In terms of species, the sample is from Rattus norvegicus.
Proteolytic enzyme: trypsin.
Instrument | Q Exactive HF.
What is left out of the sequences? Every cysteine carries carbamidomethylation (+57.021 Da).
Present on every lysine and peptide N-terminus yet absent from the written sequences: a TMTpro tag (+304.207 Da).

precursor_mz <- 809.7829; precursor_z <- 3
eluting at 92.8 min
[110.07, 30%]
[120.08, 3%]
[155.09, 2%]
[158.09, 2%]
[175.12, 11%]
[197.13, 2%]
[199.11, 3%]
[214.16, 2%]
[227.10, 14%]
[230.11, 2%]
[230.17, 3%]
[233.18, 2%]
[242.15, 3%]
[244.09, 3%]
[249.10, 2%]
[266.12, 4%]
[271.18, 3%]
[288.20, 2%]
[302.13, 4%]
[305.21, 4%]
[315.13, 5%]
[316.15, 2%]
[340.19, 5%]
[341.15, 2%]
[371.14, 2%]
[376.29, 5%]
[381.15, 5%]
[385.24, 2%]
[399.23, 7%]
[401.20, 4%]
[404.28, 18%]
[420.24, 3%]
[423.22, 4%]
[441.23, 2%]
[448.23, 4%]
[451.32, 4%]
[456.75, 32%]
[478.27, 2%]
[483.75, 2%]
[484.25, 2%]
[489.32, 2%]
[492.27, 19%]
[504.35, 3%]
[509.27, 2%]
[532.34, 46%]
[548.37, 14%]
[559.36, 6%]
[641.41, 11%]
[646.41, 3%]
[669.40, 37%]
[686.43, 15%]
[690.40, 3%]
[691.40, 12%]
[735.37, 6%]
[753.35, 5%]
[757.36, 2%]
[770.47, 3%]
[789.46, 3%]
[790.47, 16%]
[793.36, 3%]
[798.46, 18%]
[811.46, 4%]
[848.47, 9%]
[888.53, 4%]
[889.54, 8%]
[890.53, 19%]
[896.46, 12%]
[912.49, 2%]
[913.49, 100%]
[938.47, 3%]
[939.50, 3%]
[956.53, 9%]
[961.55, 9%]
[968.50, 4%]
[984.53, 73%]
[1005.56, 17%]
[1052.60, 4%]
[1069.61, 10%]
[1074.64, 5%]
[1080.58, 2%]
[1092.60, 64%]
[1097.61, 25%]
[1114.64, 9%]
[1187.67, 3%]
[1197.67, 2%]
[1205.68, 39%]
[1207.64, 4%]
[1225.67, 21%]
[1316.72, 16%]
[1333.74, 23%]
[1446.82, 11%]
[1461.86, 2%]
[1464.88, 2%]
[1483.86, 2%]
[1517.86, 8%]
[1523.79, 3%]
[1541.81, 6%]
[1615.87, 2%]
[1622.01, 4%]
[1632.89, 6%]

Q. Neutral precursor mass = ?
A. First m/z − 1.00728, then × 3: 2426.327 Da.

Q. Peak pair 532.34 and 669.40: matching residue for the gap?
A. Gap: 137.06 | Match: histidine (H) | Residue mass: 137.06

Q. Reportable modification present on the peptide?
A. No modifications to list.

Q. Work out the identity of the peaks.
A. 175.12 y1; 288.20 y2; 559.36 y5; 690.40 y6; 789.46 y7; 888.53 y8; 404.28 b1; 532.34 b2; 669.40 b3; 399.23 b4^2; 912.49 b5; 456.75 b5^2; 492.27 b6^2; 158.09 y1-NH3; 271.18 y2-NH3; 939.50 y17-H2O^2; 448.23 b5-NH3^2; 483.75 b6-NH3^2; 1207.64 b8-NH3; 376.29 a1; 504.35 a2; 641.41 a3; 302.13 internal-SDV; 315.13 internal-QDA; 316.15 internal-ISD; 381.15 internal-HQD; 401.20 internal-SDVV; 110.07 H immonium; 305.21 cleaved tag; 484.25 b6-NH3^2 iso1

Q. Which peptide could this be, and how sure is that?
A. {"VQHQDALQISDVVMASLLR": "99%"}

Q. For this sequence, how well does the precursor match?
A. The error is -0.3 ppm, given a calculated m/z of 809.7831.

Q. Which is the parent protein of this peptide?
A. Importin subunit beta-1 (Kpnb1, P52296), residues 594 to 612.

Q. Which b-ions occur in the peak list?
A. b1, b2, b3, b4, b5 and b6.

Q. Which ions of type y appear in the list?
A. y1, y2, y5, y6, y7 and y8.